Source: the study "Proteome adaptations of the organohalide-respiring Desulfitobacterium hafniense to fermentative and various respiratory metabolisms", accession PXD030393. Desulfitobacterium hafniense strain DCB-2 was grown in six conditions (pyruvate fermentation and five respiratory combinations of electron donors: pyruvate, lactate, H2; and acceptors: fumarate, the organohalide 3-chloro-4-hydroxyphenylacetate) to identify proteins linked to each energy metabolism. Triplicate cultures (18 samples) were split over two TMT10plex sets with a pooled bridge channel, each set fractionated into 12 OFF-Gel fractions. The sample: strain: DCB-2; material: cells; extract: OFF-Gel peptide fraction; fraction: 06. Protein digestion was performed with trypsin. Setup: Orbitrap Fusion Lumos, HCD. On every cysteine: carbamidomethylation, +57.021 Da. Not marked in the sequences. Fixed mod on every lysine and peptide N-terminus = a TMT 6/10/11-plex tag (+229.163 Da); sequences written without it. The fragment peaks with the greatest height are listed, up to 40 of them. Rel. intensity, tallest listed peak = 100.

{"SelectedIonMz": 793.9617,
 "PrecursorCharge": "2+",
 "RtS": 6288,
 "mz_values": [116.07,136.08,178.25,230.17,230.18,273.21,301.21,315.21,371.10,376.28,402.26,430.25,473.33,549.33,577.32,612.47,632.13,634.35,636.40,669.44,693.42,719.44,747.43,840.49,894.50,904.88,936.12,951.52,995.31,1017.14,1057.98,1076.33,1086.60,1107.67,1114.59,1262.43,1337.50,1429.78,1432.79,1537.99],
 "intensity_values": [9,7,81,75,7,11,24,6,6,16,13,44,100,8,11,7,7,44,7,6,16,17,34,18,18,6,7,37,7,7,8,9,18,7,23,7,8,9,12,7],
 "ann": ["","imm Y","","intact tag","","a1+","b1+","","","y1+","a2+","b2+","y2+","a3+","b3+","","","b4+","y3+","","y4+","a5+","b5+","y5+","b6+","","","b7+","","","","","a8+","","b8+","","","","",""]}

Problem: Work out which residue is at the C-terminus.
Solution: It is lysine (K).

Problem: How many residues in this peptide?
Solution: 10 residues long.

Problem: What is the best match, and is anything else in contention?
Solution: AEFGIFGYPK
Conf.: 99%